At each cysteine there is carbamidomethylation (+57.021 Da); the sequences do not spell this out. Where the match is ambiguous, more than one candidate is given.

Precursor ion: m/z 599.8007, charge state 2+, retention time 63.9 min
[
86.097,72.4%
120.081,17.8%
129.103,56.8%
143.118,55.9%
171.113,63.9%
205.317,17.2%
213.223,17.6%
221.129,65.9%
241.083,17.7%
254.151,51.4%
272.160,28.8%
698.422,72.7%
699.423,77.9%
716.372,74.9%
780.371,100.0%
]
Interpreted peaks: y7 780.371, b2 171.113, b3 272.160, y1-H2O 129.103, y7-CH4SO 716.372, b3-H2O 254.151, a2 143.118, immonium F 120.081
Call: VATFPFM(+15.99)ANGK, probability 90%
Modified residues: oxidation on M7
Molecular formula: C55H83N13O15S
Theoretical neutral mass: 1197.5852 Da
Mass error: +1.3 ppm
Share of listed intensity explained: 57%
Bonds covered: 3 of 10
Protein: Dihydrolipoyl dehydrogenase (lpdA, A0ACD4B9U1)
Neutral mass: 1197.587 Da

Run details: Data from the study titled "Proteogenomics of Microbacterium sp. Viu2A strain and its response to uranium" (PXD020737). The sample was sourced from Microbacterium sp. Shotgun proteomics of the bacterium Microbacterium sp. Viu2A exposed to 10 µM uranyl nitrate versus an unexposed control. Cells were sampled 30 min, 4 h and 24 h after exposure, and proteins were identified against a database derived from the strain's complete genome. Conditions of this sample: strain: Viu2A. Proteins were cut into peptides with trypsin. The instrument used was Q Exactive HF.